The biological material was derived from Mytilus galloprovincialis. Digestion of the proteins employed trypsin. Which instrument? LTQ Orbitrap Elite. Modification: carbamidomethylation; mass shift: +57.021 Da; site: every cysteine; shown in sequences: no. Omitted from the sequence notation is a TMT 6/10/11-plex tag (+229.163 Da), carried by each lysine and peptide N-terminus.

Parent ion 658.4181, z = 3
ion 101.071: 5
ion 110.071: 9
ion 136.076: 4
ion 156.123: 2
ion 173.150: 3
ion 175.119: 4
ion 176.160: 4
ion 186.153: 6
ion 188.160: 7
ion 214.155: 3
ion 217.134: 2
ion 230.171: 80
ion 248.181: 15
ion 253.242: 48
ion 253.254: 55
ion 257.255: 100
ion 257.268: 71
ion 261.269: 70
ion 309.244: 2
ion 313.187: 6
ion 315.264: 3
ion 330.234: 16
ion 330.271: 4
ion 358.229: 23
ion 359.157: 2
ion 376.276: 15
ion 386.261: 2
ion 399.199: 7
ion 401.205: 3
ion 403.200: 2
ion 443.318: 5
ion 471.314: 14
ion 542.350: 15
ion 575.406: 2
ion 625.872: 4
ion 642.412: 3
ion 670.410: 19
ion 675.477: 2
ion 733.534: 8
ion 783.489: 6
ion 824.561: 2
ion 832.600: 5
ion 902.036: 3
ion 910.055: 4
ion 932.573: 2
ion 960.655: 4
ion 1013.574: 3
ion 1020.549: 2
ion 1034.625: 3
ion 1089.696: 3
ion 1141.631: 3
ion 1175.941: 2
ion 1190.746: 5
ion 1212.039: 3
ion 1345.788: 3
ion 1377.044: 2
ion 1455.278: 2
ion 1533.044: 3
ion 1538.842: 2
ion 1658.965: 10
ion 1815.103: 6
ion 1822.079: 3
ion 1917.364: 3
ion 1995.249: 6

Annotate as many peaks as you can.
y1: 376.276
y2: 733.534
y3: 832.600
y4: 960.655
y5: 1089.696
y6: 1190.746
b1: 358.229
b2: 471.314
b3: 542.350
b4: 670.410
b5: 783.489
b7: 1013.574
b8: 1141.631
a1: 330.234
a2: 443.318
a4: 642.412
imm. Q: 101.071
tag ion: 230.171

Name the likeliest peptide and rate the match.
{"QIAQITEQVKK": 0.99}

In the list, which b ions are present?
b1, b2, b3, b4, b5, b7 and b8.

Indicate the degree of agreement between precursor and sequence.
The calculated value is m/z 658.4169, and the resulting error is +1.8 ppm.

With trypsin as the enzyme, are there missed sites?
Uncut after K10; total 1.